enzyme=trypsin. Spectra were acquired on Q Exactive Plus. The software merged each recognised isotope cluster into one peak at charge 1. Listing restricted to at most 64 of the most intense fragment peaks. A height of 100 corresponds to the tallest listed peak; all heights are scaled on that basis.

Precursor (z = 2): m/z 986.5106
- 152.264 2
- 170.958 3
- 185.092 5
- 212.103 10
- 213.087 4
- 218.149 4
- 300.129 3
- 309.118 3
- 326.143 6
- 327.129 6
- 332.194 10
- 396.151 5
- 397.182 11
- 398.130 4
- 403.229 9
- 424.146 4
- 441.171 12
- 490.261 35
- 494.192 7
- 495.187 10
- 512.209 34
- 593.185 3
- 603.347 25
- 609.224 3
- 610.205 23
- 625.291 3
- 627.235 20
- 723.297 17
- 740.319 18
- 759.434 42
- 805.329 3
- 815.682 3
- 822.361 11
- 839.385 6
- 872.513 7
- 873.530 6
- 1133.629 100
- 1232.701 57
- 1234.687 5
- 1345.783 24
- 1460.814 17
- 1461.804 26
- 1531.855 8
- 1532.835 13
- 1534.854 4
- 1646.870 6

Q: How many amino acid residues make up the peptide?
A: Peptide length = 19 residues.

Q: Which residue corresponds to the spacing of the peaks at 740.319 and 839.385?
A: Difference 99.066, in line with valine (V) (residue mass 99.068).

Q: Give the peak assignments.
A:
ion	m/z
a2	185.092
int(PN)	212.103
b2	213.087
y2	218.149
int(NNA)	300.129
b3-H2O	309.118
int(PNN)	326.143
b3	327.129
y3	332.194
int(PNNA)	397.182
y4	403.229
b4-NH3	424.146
b4	441.171
y5	490.261
b5-NH3	495.187
b5	512.209
y6	603.347
b6-H2O	609.224
b6-NH3	610.205
int(PNNADL)	625.291
b6	627.235
b7-NH3	723.297
b7	740.319
y8	759.434
b8-NH3	822.361
b8	839.385
y9	872.513
y11	1133.629
y12	1232.701
y13	1345.783
y14	1460.814
y15	1531.855

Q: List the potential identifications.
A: DPNNADLVFNLGVLSANAK (confidence 99%)

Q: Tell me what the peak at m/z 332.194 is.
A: That peak, m/z 332.194, is y3: the last 3 residues (NAK), charge 1+.